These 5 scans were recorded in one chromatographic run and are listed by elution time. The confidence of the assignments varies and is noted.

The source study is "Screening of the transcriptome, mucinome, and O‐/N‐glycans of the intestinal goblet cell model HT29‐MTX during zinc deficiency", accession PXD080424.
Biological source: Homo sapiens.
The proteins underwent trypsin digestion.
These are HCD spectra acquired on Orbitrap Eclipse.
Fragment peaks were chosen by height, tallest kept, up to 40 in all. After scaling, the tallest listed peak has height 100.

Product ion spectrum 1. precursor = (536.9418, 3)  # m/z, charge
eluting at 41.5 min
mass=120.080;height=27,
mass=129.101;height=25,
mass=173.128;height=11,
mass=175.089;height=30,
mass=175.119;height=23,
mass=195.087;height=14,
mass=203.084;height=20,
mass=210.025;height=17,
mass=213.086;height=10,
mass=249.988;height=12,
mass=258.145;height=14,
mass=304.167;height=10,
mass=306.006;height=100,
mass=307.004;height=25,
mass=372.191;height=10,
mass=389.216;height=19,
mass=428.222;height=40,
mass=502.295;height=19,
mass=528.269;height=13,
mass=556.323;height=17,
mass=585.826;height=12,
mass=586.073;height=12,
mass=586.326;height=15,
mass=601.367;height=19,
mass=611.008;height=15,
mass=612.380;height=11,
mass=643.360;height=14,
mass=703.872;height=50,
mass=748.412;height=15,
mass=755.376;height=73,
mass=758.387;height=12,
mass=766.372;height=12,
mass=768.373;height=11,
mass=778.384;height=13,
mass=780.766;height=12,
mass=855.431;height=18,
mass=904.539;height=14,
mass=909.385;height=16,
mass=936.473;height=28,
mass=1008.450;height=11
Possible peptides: {"VCGDSDKGFVVINQK": "very high"}
Explained intensity: 42%; Backbone bonds with an ion: 7 of 14; Stretches of unproven order: G3-K7, G8-F9, N13-K15
Explained peaks: 120.080 is imm F; 129.101 is y1-H2O; 175.089 is a2; 203.084 is b2; 258.145 is y2-NH3; 304.167 is int. GFV; 372.191 is y3-NH3; 389.216 is y3; 502.295 is y4; 601.367 is y5; 703.872 is y13++; 755.376 is y14++; 904.539 is y8; 909.385 is b9; 1008.450 is b10

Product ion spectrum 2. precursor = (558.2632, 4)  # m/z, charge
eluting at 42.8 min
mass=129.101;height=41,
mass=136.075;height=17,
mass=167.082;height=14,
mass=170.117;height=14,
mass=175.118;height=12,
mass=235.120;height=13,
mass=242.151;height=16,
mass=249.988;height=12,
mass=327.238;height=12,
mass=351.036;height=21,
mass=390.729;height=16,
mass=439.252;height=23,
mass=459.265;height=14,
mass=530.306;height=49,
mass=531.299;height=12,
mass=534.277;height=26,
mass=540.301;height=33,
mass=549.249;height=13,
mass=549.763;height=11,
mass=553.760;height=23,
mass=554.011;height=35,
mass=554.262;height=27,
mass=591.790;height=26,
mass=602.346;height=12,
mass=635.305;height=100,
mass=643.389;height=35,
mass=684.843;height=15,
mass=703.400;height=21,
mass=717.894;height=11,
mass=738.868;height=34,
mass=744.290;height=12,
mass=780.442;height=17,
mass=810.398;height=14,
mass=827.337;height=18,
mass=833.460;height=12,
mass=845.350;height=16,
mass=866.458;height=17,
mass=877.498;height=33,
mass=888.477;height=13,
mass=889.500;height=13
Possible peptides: {"QMEKDETVSDCSPHIANIGR": "very high"}
Explained intensity: 56%; Backbone bonds with an ion: 10 of 19; Stretches of unproven order: Q1-T7, C11-S12, N17-G19
Explained peaks: 175.118 is y1; 235.120 is int. PH; 390.729 is y7++; 439.252 is y8++; 459.265 is y4; 530.306 is y5; 534.277 is y10++; 553.760 is p-H2O++++; 554.011 is p-NH3++++; 554.262 is p-NH3++++ iso1; 591.790 is y11++; 635.305 is y12++; 643.389 is y6; 684.843 is y13++; 744.290 is b6-NH3; 780.442 is y7; 845.350 is b7-NH3; 877.498 is y8

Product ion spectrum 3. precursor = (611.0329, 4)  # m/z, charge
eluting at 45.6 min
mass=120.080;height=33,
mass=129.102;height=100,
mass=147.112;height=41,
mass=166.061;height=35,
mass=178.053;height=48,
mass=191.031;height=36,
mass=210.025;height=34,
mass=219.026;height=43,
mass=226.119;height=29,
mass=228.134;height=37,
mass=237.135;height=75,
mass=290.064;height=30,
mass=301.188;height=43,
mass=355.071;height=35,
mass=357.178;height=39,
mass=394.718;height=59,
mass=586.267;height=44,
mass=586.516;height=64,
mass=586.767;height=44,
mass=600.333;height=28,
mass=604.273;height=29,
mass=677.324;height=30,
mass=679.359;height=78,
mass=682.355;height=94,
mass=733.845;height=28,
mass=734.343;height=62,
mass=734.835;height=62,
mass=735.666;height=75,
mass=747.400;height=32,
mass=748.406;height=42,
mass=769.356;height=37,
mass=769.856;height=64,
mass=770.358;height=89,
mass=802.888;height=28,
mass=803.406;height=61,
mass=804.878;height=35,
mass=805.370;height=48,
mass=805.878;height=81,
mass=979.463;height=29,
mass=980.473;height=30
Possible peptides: {"VHKECCHGDLLECADDRADLAK": "low"}
Explained peaks: 129.102 is y1-H2O; 147.112 is y1; 237.135 is b2; 394.718 is y7++; 586.267 is y21++++; 586.516 is y21++++ iso1; 586.767 is y21++++ iso2; 735.666 is y20+++; 802.888 is y15++

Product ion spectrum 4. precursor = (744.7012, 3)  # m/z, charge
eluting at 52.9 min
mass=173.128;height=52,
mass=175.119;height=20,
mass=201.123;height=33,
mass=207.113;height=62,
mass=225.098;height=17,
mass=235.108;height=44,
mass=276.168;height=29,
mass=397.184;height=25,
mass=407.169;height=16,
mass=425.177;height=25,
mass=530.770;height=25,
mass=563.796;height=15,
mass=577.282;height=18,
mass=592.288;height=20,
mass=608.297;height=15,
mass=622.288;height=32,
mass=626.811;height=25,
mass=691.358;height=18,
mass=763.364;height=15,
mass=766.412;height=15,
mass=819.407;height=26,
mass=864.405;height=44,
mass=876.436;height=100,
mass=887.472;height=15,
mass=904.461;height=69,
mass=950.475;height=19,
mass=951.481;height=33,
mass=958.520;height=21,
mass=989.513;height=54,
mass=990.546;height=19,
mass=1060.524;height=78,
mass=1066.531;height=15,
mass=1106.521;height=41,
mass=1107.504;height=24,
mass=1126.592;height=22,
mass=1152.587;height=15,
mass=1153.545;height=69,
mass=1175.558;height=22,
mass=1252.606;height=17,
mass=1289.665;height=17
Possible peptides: {"AESHPEVNIEHLGQVVQCSR": "high"}
Explained intensity: 39%; Backbone bonds with an ion: 8 of 19; Stretches of unproven order: A1-H4, P5-E10, V16-S19
Explained peaks: 175.119 is y1; 397.184 is a4; 407.169 is b4-H2O; 425.177 is b4; 563.796 is y10++; 592.288 is y5; 622.288 is b11++; 691.358 is y6; 819.407 is y7; 876.436 is y8; 904.461 is y16++; 989.513 is y9; 1106.521 is b10; 1126.592 is y10

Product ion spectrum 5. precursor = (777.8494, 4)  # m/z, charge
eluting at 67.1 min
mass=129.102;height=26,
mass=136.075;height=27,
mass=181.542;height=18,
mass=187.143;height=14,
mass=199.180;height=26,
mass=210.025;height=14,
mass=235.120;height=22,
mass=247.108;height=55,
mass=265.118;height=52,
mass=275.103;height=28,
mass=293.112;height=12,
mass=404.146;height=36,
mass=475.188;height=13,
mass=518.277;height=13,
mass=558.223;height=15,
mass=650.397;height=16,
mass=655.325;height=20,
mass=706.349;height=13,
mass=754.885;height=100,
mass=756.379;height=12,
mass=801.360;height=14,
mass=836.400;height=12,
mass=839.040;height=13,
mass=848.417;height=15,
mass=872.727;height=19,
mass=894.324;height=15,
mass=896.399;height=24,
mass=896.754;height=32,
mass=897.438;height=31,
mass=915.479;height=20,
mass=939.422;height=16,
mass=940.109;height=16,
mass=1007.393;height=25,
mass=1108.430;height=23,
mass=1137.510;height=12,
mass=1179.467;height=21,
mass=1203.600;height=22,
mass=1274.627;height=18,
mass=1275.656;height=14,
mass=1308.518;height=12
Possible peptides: {"EYEATLEECCAKDDPHACYSTVFDKLK": "high"}
Explained intensity: 52%; Backbone bonds with an ion: 10 of 26; Stretches of unproven order: E1-Y2, E7-D14, C18-V22, F23-K27
Explained peaks: 129.102 is y1-H2O; 136.075 is imm Y; 235.120 is int. PH; 265.118 is a2; 275.103 is b2-H2O; 293.112 is b2; 404.146 is b3-H2O; 475.188 is b4-H2O; 650.397 is y5; 706.349 is y12++; 754.885 is y13++; 801.360 is y21+++; 839.040 is y22+++; 872.727 is y23+++; 896.399 is y24+++; 939.422 is y25+++; 1203.600 is y10; 1274.627 is y11